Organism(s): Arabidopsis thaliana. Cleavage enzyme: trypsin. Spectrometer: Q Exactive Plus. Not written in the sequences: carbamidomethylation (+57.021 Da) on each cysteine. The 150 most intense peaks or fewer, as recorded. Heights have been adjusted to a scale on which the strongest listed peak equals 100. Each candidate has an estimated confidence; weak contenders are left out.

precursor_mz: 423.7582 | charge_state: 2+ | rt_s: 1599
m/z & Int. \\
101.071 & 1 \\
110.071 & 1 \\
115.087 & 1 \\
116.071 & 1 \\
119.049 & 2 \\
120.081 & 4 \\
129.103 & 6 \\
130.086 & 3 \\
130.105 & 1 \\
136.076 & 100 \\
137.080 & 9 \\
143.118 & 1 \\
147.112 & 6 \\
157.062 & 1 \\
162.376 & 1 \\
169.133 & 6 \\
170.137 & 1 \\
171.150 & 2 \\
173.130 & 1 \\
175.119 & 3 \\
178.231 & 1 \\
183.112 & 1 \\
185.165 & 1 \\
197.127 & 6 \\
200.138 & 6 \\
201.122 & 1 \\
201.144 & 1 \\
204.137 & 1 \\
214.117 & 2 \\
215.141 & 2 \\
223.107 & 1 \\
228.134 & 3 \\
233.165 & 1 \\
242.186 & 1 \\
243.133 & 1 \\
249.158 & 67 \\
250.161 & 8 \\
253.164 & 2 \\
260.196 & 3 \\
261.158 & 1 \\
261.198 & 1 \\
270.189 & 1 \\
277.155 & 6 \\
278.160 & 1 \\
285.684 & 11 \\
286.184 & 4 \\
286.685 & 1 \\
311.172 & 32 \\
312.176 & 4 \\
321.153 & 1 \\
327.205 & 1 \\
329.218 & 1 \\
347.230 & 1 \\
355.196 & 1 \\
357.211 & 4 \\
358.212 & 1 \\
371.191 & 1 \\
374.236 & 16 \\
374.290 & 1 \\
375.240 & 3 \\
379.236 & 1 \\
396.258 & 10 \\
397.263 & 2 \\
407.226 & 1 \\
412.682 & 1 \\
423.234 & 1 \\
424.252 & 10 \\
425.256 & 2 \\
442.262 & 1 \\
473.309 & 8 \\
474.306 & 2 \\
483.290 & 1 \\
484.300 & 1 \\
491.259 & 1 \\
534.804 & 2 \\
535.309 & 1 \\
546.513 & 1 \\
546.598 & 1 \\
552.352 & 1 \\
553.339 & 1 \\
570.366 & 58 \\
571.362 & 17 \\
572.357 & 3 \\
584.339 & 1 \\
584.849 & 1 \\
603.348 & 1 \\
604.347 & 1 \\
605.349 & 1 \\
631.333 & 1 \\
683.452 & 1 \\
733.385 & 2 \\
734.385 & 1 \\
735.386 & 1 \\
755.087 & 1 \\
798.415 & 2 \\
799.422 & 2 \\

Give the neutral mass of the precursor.
Mass (neutral) 845.502 Da, computed as (m/z − 1.00728) × 2.

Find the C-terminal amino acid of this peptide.
Lysine, symbol K.

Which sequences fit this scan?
{"YLPVNIK": 0.99}

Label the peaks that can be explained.
136.08 (imm Y), 249.16 (a(2)), 570.37 (y(5)), 311.17 (int(PVN)), 374.24 (y(3)), 285.68 (y(5)++), 424.25 (int(LPVN)), 137.08 (imm Y iso1), 250.16 (a(2) iso1), 473.31 (y(4)), 277.16 (b(2)), 147.11 (y(1)), 200.14 (int(NI-CO)), 169.13 (int(PV-CO)), 197.13 (int(PV)), 129.10 (y(1)-H2O), 312.18 (int(PVN) iso1), 357.21 (y(3)-NH3), 286.18 (y(5)++ iso1), 228.13 (int(NI)), 260.20 (y(2)), 375.24 (y(3) iso1), 130.09 (y(1)-NH3), 425.26 (int(LPVN) iso1), 214.12 (int(VN)), 553.34 (y(5)-NH3), 683.45 (y(6)), 278.16 (b(2) iso1), 327.21 (int(VNI)), 358.21 (y(3)-NH3 iso1), 201.14 (int(NI-CO) iso1), 170.14 (int(PV-CO) iso1), 286.69 (y(5)++ iso2), 261.20 (y(2) iso1), 130.11 (y(1)-H2O iso1), 242.19 (y(2)-H2O)

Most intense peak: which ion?
The peak at m/z 136.076 belongs to imm Y, i.e. the immonium ion of tyrosine.

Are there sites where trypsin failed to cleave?
The peptide contains none.

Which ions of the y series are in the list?
y1, y2, y3, y4, y5 and y6.